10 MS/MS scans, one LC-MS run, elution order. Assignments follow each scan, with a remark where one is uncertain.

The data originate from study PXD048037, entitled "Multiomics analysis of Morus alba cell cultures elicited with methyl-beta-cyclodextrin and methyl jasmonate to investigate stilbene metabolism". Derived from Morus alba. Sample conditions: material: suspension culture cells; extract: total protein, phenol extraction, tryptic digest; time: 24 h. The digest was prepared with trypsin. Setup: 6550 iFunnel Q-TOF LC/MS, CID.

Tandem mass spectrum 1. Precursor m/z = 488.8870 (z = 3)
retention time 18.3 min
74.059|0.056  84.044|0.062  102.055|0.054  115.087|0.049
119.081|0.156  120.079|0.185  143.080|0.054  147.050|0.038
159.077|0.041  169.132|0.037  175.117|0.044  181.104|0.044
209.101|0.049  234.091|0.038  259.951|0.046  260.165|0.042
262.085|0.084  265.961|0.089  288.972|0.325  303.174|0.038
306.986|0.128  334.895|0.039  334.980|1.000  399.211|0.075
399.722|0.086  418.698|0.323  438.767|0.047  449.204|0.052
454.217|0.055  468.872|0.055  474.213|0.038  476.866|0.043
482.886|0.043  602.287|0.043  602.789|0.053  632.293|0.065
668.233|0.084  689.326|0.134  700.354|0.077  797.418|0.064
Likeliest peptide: TC(cam)YNEPSSLHEK 90%
Neutral mass: 1463.639 Da
Ions assigned: 74.059: y1++, 700.354: y6, 797.418: y7, 399.211: y7++, 602.287: y10++, 262.085: b2, 668.233: b5, 234.091: a2, 482.886: precursor-H2O+++, 84.044: imm. E-H2O, 102.055: imm. E, 602.789: y10++ M+1

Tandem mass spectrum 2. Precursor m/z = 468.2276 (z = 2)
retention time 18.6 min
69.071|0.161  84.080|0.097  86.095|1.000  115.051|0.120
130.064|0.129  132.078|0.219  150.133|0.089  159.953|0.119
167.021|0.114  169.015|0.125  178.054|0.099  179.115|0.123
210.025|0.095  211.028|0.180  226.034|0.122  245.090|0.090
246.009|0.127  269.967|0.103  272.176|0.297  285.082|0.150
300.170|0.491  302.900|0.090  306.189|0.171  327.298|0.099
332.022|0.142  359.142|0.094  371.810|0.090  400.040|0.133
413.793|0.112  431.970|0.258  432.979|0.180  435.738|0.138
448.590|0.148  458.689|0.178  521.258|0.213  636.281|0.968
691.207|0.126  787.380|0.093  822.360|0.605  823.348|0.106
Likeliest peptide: IWDSETGK 90%
Neutral mass: 934.441 Da
Ions assigned: 521.258: y5, 636.281: y6, 822.360: y7, 300.170: b2, 272.176: a2, 84.080: imm. K-NH3, 86.095: imm. L/I

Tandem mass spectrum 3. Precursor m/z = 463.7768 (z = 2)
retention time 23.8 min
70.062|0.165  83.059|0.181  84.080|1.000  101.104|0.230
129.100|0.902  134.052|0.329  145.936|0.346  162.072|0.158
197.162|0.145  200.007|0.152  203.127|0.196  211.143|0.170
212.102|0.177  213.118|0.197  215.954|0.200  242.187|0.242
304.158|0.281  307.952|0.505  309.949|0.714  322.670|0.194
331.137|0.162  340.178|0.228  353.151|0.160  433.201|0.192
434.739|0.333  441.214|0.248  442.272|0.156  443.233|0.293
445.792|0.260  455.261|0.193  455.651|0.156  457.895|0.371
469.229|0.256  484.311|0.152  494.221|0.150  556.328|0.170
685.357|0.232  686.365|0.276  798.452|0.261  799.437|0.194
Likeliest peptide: KIEIPNGR 90%
Neutral mass: 925.539 Da
Ions assigned: 443.233: y4, 556.328: y5, 685.357: y6, 798.452: y7, 242.187: b2, 484.311: b4, 455.261: precursor-NH3++, 84.080: imm. K-NH3

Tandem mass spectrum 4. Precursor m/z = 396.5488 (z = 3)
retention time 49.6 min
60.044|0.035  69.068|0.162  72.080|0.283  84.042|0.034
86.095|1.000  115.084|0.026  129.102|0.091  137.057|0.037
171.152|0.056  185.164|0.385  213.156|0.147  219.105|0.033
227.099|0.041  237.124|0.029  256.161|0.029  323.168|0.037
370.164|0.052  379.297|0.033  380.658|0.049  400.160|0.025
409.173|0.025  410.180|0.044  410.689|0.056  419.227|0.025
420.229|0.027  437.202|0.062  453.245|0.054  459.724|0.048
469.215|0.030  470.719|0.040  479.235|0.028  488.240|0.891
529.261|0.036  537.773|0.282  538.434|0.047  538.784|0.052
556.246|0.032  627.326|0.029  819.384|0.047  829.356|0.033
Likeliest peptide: IVGVDHFLC(cam)K 98%
Neutral mass: 1186.625 Da
Ions assigned: 420.229: y3, 819.384: y6, 459.724: y7++, 488.240: y8++, 537.773: y9++, 213.156: b2, 129.102: y1-H2O, 479.235: y8-H2O++, 529.261: y9-NH3++, 185.164: a2, 400.160: internal-DHF, 72.080: imm. V, 86.095: imm. L/I

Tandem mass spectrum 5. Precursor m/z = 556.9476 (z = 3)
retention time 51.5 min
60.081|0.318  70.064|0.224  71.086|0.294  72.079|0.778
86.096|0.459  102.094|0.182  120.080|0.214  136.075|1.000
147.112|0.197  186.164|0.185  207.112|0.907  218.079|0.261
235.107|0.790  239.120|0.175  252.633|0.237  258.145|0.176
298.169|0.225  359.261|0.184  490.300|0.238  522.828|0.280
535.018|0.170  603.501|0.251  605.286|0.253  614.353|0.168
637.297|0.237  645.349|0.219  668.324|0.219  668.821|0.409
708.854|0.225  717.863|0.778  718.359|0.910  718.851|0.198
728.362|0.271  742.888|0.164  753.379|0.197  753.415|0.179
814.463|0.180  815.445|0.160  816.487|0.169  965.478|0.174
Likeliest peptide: YAVSDGFDPDKDLVK 90%
Neutral mass: 1667.821 Da
Ions assigned: 147.112: y1, 359.261: y3, 814.463: y7, 668.324: y12++, 717.863: y13++, 753.379: y14++, 235.107: b2, 708.854: y13-H2O++, 207.112: a2, 258.145: internal-AVS, 70.064: imm. P, 72.079: imm. V, 86.096: imm. L/I, 120.080: imm. F, 136.075: imm. Y, 718.359: y13++ M+1

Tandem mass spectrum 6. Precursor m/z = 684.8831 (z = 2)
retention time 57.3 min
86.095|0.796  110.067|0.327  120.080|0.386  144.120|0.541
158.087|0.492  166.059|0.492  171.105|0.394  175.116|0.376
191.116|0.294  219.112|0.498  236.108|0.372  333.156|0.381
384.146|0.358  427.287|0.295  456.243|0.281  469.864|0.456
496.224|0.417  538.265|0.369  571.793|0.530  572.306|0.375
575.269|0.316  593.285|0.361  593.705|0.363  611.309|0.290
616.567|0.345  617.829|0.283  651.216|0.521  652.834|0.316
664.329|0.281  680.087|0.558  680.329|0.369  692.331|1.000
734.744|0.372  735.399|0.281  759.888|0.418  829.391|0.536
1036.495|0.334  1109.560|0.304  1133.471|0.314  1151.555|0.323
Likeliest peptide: LIVTIHPSFGER 90%
Neutral mass: 1367.752 Da
Ions assigned: 175.116: y1, 692.331: y6, 829.391: y7, 571.793: y10++, 427.287: b4, 86.095: imm. L/I, 110.067: imm. H, 120.080: imm. F

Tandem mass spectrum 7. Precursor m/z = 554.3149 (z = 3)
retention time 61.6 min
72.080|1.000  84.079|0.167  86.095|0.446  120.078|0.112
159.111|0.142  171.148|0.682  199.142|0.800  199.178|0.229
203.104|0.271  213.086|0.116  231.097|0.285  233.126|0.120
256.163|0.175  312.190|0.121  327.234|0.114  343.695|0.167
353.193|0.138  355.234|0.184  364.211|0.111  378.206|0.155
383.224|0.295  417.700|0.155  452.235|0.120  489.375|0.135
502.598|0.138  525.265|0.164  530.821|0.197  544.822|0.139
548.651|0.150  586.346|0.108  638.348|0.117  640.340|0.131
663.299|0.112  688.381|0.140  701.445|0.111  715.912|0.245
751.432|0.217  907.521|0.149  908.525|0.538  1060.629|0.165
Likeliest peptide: TEELQPYVLDVVKK 60%
Neutral mass: 1659.923 Da
Ions assigned: 701.445: y6, 1060.629: y9, 530.821: y9++, 715.912: y12++, 231.097: b2, 586.346: y10-NH3++, 213.086: b2-H2O, 203.104: a2, 72.080: imm. V, 84.079: imm. K-NH3, 86.095: imm. L/I

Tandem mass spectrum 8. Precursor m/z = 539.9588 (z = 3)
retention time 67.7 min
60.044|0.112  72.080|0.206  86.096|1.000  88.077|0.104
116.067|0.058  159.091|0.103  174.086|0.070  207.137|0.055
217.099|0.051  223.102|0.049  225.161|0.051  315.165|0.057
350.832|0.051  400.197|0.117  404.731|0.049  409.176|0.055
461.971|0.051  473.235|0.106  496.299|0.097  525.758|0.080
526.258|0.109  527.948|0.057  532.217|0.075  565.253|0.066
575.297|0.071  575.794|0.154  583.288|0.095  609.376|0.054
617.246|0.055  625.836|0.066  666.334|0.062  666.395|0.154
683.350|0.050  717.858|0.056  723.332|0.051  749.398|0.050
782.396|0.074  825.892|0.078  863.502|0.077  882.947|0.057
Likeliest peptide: (pyro)-QQDHYALLGLAHLR 60%
Neutral mass: 1616.855 Da
Ions assigned: 496.299: y4, 609.376: y5, 666.395: y6, 86.096: imm. L/I

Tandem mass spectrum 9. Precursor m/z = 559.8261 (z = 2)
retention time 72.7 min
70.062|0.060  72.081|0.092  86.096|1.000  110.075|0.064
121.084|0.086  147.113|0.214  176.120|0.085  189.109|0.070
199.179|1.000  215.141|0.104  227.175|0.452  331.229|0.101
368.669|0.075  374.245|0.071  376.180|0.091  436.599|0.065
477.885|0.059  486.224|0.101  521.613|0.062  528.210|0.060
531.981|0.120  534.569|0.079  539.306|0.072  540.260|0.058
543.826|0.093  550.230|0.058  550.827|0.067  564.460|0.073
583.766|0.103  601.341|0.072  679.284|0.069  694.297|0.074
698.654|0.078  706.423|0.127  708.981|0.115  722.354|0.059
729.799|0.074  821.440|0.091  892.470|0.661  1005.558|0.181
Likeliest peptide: LLADDLFLAK 99%
Neutral mass: 1117.638 Da
Ions assigned: 147.113: y1, 331.229: y3, 706.423: y6, 821.440: y7, 892.470: y8, 1005.558: y9, 227.175: b2, 199.179: a2, 550.827: precursor-H2O++, 374.245: internal-LFL, 86.096: imm. L/I

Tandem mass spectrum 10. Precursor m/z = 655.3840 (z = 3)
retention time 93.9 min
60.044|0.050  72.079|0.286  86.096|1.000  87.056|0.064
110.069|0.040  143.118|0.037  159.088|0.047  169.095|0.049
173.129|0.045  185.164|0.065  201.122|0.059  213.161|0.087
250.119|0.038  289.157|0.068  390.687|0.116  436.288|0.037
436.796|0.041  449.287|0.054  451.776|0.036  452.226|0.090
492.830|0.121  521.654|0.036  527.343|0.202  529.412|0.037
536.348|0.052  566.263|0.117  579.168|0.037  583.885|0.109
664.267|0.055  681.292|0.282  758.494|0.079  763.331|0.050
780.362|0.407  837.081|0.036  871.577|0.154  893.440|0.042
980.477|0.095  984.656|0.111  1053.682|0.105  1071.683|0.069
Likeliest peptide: VIVHPLVLLSIVDNYNR 99%
Neutral mass: 1963.130 Da
Ions assigned: 289.157: y2, 452.226: y3, 566.263: y4, 681.292: y5, 780.362: y6, 390.687: y6++, 893.440: y7, 980.477: y8, 213.161: b2, 449.287: b4, 758.494: b7, 871.577: b8, 436.288: b8++, 984.656: b9, 492.830: b9++, 1071.683: b10, 536.348: b10++, 664.267: y5-NH3, 763.331: y6-NH3, 1053.682: b10-H2O, 527.343: b10-H2O++, 583.885: b11-H2O++, 185.164: a2, 173.129: internal-LS-CO, 201.122: internal-LS, 60.044: imm. S, 72.079: imm. V, 86.096: imm. L/I, 87.056: imm. N, 110.069: imm. H